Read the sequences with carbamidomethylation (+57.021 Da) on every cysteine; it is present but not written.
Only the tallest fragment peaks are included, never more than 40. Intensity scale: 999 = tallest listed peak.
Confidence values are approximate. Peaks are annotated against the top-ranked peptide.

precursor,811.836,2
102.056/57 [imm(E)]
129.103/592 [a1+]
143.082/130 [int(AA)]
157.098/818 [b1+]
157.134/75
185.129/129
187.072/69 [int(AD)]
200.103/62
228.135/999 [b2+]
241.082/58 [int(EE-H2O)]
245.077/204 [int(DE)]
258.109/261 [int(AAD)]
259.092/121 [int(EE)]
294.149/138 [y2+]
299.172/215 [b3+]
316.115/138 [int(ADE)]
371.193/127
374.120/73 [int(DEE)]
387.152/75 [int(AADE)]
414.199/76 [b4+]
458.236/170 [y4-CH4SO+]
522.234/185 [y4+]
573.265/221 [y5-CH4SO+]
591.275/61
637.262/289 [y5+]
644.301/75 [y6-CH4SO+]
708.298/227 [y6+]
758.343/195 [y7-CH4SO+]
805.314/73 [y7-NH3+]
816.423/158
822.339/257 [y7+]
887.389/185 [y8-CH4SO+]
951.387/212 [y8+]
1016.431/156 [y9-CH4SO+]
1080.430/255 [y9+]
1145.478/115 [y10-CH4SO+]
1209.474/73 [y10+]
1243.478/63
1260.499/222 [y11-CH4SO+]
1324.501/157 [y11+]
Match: (+43.01)-LAADEEENADNNM(+15.99)K
Reliability: 0.90
Modified residues: carbamylation on the N-terminus and oxidation on M13
Molecular formula: C62H99N19O30S
Cleavages seen: 11 of 13
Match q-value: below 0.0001
Source protein: Transferrin receptor protein 1 (Tfrc, Q62351)
Residues: 40-53
Order not fixed by the main ion series: M13-K14

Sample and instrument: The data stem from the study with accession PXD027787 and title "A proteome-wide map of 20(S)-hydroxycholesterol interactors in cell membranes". Origin (species): Mus musculus. Sample conditions: strain: NIH3T3; material: cell lysate; extract: biotinylated 20(S)-hydroxycholesterol probe pulldown. The proteins underwent trypsin digestion. Fragmentation technique: HCD.